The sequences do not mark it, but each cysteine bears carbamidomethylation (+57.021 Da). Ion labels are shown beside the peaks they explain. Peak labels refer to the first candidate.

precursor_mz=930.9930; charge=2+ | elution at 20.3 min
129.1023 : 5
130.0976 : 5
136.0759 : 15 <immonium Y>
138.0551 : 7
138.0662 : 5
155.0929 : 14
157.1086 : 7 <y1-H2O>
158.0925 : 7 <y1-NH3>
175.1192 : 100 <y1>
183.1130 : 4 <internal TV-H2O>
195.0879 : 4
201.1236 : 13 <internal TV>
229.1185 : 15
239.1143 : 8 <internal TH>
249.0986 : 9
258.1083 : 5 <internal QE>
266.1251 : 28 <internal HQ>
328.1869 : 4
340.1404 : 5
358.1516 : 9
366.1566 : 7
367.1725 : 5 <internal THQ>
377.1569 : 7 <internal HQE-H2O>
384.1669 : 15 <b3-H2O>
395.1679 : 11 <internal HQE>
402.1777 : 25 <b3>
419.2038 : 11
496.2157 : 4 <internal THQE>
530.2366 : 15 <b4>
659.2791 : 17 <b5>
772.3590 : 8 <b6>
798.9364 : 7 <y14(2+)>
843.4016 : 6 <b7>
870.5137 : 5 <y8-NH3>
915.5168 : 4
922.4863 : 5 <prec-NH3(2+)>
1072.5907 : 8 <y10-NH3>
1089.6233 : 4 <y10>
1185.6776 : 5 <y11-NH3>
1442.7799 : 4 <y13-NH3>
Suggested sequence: YTHQEIAMATVTALRR (prob. 0.90)
Mods: none; Formula: C80H133N25O24S; Theoretical neutral mass: 1859.9676 Da; Intensity explained: 76%; Bonds covered: 7 of 15; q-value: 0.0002

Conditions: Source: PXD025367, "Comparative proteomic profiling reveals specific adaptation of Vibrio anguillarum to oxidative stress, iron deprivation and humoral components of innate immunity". Sample details: organism: Vibrio anguillarum. Protease for the digest: trypsin. The peptide ions were fragmented by HCD; the mass spectrometer was Q Exactive.